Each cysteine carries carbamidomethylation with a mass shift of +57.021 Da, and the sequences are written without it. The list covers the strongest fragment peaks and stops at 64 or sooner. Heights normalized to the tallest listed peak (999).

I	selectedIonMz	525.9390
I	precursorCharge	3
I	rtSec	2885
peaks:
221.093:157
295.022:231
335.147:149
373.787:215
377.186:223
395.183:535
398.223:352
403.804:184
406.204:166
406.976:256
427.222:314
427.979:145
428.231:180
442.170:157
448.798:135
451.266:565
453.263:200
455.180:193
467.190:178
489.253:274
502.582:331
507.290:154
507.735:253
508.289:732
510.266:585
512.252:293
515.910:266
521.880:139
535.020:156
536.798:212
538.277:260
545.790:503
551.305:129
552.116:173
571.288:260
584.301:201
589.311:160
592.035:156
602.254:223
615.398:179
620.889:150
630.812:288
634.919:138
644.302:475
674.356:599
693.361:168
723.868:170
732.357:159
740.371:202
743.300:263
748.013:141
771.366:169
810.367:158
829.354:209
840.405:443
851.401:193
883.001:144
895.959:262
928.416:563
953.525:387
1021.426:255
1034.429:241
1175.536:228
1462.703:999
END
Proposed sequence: LDAWHIFNAGYLR (0.99)
PTMs: none; Protein match: Sulfotransferase family protein (SAMN05444388_102592, A0A1M5JLA6); Taxon: Flavobacterium johnsoniae; Observed mass: 1574.795 Da
Fragment ions: 395.183 -> AWH internal; 451.266 -> y3; 508.289 -> y4; 545.790 -> y9++; 584.301 -> WHIF internal; 674.356 -> y11++; 693.361 -> y6; 953.525 -> y8; 1462.703 -> y12

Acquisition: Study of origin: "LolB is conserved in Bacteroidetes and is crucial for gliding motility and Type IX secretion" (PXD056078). The sample is from Flavobacterium johnsoniae. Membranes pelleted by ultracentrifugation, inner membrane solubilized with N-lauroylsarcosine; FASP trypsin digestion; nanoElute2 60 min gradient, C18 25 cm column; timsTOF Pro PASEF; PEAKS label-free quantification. Digestion of the proteins employed trypsin. Spectra from timsTOF Pro.